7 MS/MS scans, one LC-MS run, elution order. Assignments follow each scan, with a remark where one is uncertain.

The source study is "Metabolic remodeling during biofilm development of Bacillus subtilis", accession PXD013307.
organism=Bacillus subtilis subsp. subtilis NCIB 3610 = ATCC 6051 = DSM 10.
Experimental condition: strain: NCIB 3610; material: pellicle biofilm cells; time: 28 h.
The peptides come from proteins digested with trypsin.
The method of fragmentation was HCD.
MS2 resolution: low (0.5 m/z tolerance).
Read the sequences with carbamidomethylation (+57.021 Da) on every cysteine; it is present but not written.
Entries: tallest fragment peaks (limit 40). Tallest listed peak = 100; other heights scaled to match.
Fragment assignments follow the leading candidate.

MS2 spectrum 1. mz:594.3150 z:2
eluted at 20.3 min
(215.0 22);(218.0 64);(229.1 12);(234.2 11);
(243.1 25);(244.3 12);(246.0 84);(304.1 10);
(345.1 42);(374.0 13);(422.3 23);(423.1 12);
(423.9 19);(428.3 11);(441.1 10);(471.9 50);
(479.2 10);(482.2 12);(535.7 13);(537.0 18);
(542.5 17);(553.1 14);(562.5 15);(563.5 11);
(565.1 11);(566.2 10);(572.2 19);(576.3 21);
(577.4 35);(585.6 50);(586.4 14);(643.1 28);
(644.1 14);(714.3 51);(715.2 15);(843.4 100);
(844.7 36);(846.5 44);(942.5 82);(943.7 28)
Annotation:
374.0	y3 +QAR
572.2	y4 +K[Butyryl]
714.3	y6 +AA
843.4	y7 +E
422.3	y7^2
942.5	y8 +V
345.1	b3 +NMV
218.0	a2
229.1	y2-17 or b2-17
246.0	b2 or y2
471.9	y8^2 or b8^2
585.6	precursor-18^2
715.2	y6 isotope
943.7	y8 isotope
Rank 1: NMVEAAK[Butyryl]QAR
Confidence: toss-up
Measured neutral mass: 1186.615 Da

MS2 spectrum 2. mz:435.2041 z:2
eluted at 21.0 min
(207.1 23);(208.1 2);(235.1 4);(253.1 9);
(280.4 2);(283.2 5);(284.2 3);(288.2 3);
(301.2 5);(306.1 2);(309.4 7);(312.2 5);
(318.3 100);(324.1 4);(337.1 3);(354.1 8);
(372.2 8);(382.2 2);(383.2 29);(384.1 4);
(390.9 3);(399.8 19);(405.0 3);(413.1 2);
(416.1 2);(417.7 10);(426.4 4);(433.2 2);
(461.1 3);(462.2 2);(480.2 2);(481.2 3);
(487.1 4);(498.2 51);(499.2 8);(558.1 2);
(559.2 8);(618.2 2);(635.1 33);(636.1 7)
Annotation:
312.2	y2 +HR
383.2	y3 +A
498.2	y4 +D
635.1	y5 +H
318.3	y5^2
399.8	y6^2 +Y
235.1	b2 +AY
372.2	b3 +H
487.1	b4 +D
480.2	y4-18
481.2	y4-17
618.2	y5-17
354.1	b3-18
207.1	a2
384.1	y3 isotope
499.2	y4 isotope
636.1	y5 isotope
Rank 1: AYHDAHR
Confidence: near certain
Error: -0.4 ppm | Organism: Bacillus subtilis | Measured neutral mass: 868.394 Da | Peptide ends: one end was not made by the enzyme | Order not fixed by the main ion series: H6-R7

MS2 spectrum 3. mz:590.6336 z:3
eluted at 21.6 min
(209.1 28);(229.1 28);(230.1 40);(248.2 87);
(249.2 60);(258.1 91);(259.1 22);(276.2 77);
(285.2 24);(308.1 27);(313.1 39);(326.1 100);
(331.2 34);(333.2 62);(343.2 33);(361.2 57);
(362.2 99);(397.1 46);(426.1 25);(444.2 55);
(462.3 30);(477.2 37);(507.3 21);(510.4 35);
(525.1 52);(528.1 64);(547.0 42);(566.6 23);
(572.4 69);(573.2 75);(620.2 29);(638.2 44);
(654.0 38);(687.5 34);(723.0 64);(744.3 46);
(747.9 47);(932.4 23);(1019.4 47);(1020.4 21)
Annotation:
276.2	y2 +EK
462.3	y4 +AD
620.2	y6 +GT
932.4	y9 +GGK[Butyryl]
1019.4	y10 +S
510.4	y10^2
687.5	y14^2
723.0	y15^2 +A
528.1	y16^3 +H
547.0	y17^3 +G
326.1	b3 +MGH
397.1	b4 +A
525.1	b6 +GA
638.2	b7 +I
747.9	b16^2
308.1	b3-18
507.3	b6-18
426.1	a5
566.6	y11^2 or b12-18^2
1020.4	y10 isotope
Rank 1: MGHAGAIISGGK[Butyryl]GTADEK
Confidence: likely
Measured neutral mass: 1768.879 Da

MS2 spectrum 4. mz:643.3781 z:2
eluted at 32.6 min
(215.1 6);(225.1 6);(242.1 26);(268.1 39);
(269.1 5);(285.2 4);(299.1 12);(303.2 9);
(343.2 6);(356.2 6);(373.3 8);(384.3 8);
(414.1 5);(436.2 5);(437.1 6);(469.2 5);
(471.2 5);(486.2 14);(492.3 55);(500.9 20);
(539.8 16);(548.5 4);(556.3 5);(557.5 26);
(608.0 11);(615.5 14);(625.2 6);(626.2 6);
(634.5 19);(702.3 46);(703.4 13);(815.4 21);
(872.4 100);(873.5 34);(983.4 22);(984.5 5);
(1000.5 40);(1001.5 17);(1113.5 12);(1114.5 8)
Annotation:
373.3	y2 +K[Butyryl]R
486.2	y3 +L
615.5	y4 +E
702.3	y5 +S
815.4	y6 +L
872.4	y7 +G
1000.5	y8 +Q
500.9	y8^2
1113.5	y9 +L
557.5	y9^2
608.0	y10^2 +T
414.1	b4
471.2	b5 +G
356.2	y2-17
469.2	y3-17
983.4	y8-17
268.1	b3-18
634.5	precursor-18^2
703.4	y5 isotope
873.5	y7 isotope
984.5	y8-17 isotope
1001.5	y8 isotope
1114.5	y9 isotope
Rank 1: ATLQGLSELK[Butyryl]R
Confidence: very likely
Error: +1.2 ppm | Organism: Bacillus subtilis | Measured neutral mass: 1284.742 Da | Order not fixed by the main ion series: K10-R11

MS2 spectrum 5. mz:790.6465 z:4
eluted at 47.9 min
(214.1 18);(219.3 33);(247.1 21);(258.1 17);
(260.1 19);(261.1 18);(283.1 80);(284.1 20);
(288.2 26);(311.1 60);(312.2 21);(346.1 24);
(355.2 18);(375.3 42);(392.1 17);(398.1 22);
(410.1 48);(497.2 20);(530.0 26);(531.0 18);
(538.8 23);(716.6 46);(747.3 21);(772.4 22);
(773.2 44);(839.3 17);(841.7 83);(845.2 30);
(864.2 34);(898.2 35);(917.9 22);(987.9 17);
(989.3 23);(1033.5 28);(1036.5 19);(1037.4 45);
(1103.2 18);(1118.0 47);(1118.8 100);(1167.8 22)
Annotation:
375.3	y3 +TVR
1033.5	y9
716.6	y13^2
773.2	y14^2 +I
841.7	y15^2 +H
898.2	y16^2 +I
1036.5	y18^2 +NY
1118.0	y19^2 +Y
1167.8	y20^2 +V
311.1	b2 +M[Oxidation]Y
410.1	b3 +V
392.1	b3-18
1103.2	b19-18^2
283.1	a2
864.2	b14^2 or y23^3
Rank 1: M[Oxidation]YVCGPTVYNYIHIGNARPAIVYDTVR with an M+1 precursor
Confidence: very likely
Organism: Bacillus subtilis | Measured neutral mass: 3158.557 Da (M+1 peak) | Order not fixed by the main ion series: M1-Y2, C4-T7, N10-Y11, G15-R18, P19-D24, T25-R27

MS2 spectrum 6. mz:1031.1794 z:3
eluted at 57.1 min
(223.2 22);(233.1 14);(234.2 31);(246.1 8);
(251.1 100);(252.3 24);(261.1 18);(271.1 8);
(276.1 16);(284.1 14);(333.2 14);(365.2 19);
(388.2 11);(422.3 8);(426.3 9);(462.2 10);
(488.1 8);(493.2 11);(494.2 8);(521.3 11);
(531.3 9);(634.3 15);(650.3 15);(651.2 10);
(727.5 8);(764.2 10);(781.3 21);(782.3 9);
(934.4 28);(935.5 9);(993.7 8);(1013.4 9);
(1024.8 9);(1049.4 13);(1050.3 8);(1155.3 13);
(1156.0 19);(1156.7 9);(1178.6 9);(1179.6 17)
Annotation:
246.1	y2 +VK
333.2	y3 +S
462.2	y4 +E
634.3	y6 +AT
934.4	y9 +GNE
1049.4	y10 +N[Deamidated]
1178.6	y11 +E
1013.4	y19^2
251.1	b2 +LH
365.2	b3 +N
422.3	b4 +G
521.3	b5 +V
261.1	b5^2
650.3	b6 +E
781.3	b7 +M
233.1	b2-18
223.2	a2
1155.3	y21^2 or b21-18^2
1024.8	precursor-18^3
782.3	b7 isotope
935.5	y9 isotope
1050.3	y10 isotope
Rank 1: LHNGVEMPWFGLGVFKVEN[Deamidated]GNEATESVK with an M+2 precursor
Confidence: very likely
Organism: Bacillus subtilis | Measured neutral mass: 3090.516 Da (M+2 peak) | Order not fixed by the main ion series: L1-H2, P8-W9, F10-V17, G20-E22, A23-T24, V27-K28

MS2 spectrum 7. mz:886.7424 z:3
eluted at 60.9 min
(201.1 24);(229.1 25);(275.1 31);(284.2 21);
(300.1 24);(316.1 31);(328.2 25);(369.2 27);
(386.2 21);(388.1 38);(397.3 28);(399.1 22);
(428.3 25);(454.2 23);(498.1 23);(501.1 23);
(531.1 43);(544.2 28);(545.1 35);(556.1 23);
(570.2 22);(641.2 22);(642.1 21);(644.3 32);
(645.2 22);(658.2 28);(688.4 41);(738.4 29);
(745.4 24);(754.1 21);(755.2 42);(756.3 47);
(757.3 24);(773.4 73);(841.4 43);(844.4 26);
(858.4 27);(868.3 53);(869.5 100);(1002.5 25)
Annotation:
275.1	y3 +AGK
644.3	y7
757.3	y8 +L
844.4	y9 +S
201.1	b2 +AE
388.1	a5
531.1	b6 or y6
Rank 1: AEGTGDSFLTDACLDEMSLLANAAGK with an M+1 precursor
Confidence: toss-up
Measured neutral mass: 2657.205 Da (M+1 peak)